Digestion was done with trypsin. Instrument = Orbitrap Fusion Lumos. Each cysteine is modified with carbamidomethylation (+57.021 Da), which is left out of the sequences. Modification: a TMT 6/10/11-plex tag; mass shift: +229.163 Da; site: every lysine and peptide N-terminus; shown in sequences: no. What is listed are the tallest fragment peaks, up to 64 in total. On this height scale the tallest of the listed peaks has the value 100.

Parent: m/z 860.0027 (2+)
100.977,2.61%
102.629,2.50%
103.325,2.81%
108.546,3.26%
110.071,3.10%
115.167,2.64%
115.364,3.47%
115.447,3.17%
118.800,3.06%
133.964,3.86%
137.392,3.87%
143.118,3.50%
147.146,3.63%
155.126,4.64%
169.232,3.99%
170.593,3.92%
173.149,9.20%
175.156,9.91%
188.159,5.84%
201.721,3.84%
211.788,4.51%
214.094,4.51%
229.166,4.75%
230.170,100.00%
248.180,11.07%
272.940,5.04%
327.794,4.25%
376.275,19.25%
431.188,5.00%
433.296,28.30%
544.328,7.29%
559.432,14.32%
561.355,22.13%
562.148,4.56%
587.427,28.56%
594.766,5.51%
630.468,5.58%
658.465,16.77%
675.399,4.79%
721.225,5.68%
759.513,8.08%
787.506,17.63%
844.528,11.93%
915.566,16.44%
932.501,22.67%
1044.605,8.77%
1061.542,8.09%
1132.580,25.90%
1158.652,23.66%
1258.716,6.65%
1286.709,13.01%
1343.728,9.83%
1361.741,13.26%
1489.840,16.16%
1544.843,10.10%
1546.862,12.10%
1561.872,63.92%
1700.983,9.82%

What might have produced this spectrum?
- KSEGSPNQGK	95%

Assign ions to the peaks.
{"y1": 376.275, "y2": 433.296, "y3": 561.355, "y4": 675.399, "y9": 1132.580, "b1": 587.427, "b6": 1044.605, "b7": 1158.652, "b8": 1286.709, "b9": 1343.728, "y3-NH3": 544.328, "a1": 559.432, "a8": 1258.716, "tag ion": 230.170}

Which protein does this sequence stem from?
Ribosome-binding protein 1 (Rrbp1, Q99PL5), residues 762 to 771.

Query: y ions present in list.
y1, y2, y3, y4 and y9.